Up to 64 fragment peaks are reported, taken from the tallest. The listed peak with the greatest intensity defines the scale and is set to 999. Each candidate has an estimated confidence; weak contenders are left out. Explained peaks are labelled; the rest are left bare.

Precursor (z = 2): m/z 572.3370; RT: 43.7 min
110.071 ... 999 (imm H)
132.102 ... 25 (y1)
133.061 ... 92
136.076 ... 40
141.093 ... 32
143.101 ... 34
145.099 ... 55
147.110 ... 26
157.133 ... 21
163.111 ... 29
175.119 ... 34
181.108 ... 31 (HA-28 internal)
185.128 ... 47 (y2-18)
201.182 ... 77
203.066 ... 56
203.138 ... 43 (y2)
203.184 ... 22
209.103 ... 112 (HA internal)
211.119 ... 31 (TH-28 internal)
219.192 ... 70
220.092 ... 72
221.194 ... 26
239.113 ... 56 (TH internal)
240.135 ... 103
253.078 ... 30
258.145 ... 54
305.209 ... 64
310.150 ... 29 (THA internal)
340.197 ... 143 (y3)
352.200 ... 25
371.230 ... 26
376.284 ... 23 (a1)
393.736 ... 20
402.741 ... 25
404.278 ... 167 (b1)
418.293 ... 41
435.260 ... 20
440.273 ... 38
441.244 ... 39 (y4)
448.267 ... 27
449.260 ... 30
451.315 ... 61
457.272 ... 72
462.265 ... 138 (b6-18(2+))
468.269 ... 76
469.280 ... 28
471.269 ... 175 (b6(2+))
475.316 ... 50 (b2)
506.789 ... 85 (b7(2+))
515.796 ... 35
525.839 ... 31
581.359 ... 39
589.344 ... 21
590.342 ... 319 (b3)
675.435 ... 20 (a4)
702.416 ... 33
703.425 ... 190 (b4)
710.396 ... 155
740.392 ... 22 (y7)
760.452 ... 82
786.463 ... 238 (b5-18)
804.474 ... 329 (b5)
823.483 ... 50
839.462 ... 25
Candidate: [iTRAQ8plex]-VADITHAL
Chance of being right: 99%
PTMs: an iTRAQ 8-plex tag on the N-terminus; Molecular formula: C44[13C]7H86N13[15N]O15; Precursor mass error: -0.7 ppm; Cleavages seen: 7 of 7; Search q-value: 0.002; Species: Penaeus vannamei; Neutral mass: 1142.659 Da; Specificity: one end was not made by the enzyme; Residues whose order the peaks leave open: none

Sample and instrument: In terms of species, the sample is from Penaeus vannamei. Conditions of this sample: material: hepatopancreas; treatment: white spot syndrome virus infection; time: 12 h post infection. Peptides were generated by digestion with trypsin. Analysis was carried out on Q Exactive HF.